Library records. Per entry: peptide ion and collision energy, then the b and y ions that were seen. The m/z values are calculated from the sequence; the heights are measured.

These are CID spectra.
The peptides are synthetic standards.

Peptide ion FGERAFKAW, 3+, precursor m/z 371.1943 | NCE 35
205.097;3 = y1, 276.134;1 = y2, 389.722;2 = y6++, 454.243;22 = y7++
482.754;100 = y8++

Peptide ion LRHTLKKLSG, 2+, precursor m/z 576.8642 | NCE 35
270.192;5 = b2, 276.155;5 = y3, 375.243;35 = b6++, 404.250;16 = y4
407.251;1 = b3, 439.290;42 = b7++, 442.272;1 = y8++, 495.832;100 = b8++
508.299;3 = b4, 520.322;2 = y9++, 532.345;19 = y5, 539.348;44 = b9++
621.383;25 = b5, 645.429;2 = y6, 746.477;1 = y7, 749.478;42 = b6
877.573;12 = b7, 883.536;7 = y8

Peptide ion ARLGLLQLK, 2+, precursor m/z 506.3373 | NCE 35
147.113;4 = y1, 199.629;1 = b4++, 228.146;4 = b2, 260.197;22 = y2
312.713;8 = b6++, 341.230;2 = b3, 376.742;11 = b7++, 388.255;6 = y3
392.768;2 = y7++, 398.251;3 = b4, 433.285;6 = b8++, 470.819;3 = y8++
501.340;2 = y4, 511.335;10 = b5, 614.424;2 = y5, 624.419;35 = b6
671.445;5 = y6, 752.478;100 = b7, 784.529;11 = y7, 865.562;56 = b8

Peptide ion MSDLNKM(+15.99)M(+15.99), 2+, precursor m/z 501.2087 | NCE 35
166.053;13 = y1, 219.080;28 = b2, 313.089;22 = y2, 334.107;42 = b3
334.659;6 = y5++, 392.172;13 = y6++, 418.686;29 = b7++, 435.688;17 = y7++
441.184;35 = y3, 447.191;27 = b4, 555.227;100 = y4, 561.234;16 = b5
668.311;37 = y5, 689.329;11 = b6, 783.338;82 = y6, 836.364;27 = b7
870.370;41 = y7

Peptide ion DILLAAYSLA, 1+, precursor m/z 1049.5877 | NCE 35
524.271;2 = y5, 526.324;4 = b5, 597.361;7 = b6, 708.393;20 = y7
760.424;35 = b7, 847.456;39 = b8, 960.540;100 = b9

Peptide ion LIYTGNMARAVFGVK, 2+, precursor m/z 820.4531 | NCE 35
246.181;2 = y2, 303.203;11 = y3, 390.239;3 = b3, 450.271;28 = y4
489.781;2 = y9++, 491.286;3 = b4, 510.768;4 = b9++, 546.287;7 = b10++
548.308;2 = b5, 549.340;6 = y5, 575.313;6 = y11++, 595.821;3 = b11++
620.377;11 = y6, 625.837;22 = y12++, 662.351;9 = b6, 669.355;3 = b12++
697.866;9 = b13++, 707.369;100 = y13++, 747.400;5 = b14++, 763.911;19 = y14++
776.478;16 = y7, 793.391;6 = b7, 847.515;20 = y8, 864.428;2 = b8
978.555;12 = y9, 1020.530;11 = b9, 1091.567;14 = b10, 1092.598;16 = y10
1149.620;30 = y11, 1190.635;57 = b11, 1250.667;24 = y12, 1337.703;33 = b12
1394.725;22 = b13, 1413.731;24 = y13, 1493.793;38 = b14

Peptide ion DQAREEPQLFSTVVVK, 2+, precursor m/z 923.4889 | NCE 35
345.250;7 = y3, 444.318;2 = y4, 471.231;3 = b4, 477.717;4 = b8++
534.259;21 = b9++, 545.366;3 = y5, 600.274;6 = b5, 607.794;50 = b10++
632.398;8 = y6, 651.310;6 = b11++, 701.833;7 = b12++, 729.316;34 = b6
751.368;7 = b13++, 779.466;7 = y7, 800.902;11 = b14++, 801.946;4 = y14++
826.369;2 = b7, 850.436;4 = b15++, 865.975;100 = y15++, 892.550;4 = y8
954.428;12 = b8, 1067.512;25 = b9, 1117.662;26 = y10, 1214.580;26 = b10
1246.704;4 = y11, 1301.612;6 = b11, 1375.747;3 = y12, 1402.660;6 = b12
1501.728;19 = b13, 1600.797;22 = b14, 1699.865;13 = b15

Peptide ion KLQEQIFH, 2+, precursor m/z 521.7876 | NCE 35
156.077;37 = y1, 242.186;11 = b2, 303.145;40 = y2, 370.245;6 = b3
370.719;6 = b6++, 401.198;2 = y6++, 416.229;13 = y3, 444.253;1 = b7++
457.740;5 = y7++, 499.287;21 = b4, 544.288;11 = y4, 627.346;7 = b5
673.330;24 = y5, 740.430;36 = b6, 801.389;31 = y6, 887.499;100 = b7
914.473;48 = y7

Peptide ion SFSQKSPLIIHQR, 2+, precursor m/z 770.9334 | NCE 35
235.108;3 = b2, 303.178;8 = y2, 381.693;5 = b7++, 390.248;2 = y6++
438.774;9 = y7++, 440.236;18 = y3, 450.198;8 = b4, 482.290;3 = y8++
494.777;17 = b9++, 546.338;3 = y9++, 551.319;11 = b10++, 553.320;24 = y4
578.293;17 = b5, 610.367;3 = y10++, 619.848;3 = b11++, 653.883;23 = y11++
665.325;23 = b6, 666.405;24 = y5, 683.878;12 = b12++, 727.417;82 = y12++
762.378;100 = b7, 779.489;5 = y6, 875.462;6 = b8, 876.541;70 = y7
963.573;62 = y8, 988.546;5 = b9, 1091.668;11 = y9, 1101.630;8 = b10
1238.689;2 = b11, 1366.748;5 = b12

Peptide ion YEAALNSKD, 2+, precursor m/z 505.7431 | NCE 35
293.113;53 = b2, 349.172;7 = y3, 364.150;17 = b3, 424.211;2 = y8++
435.187;11 = b4, 439.224;7 = b8++, 463.215;17 = y4, 548.271;13 = b5
576.299;19 = y5, 647.336;22 = y6, 662.314;4 = b6, 718.373;100 = y7
749.346;3 = b7, 847.416;3 = y8, 877.441;4 = b8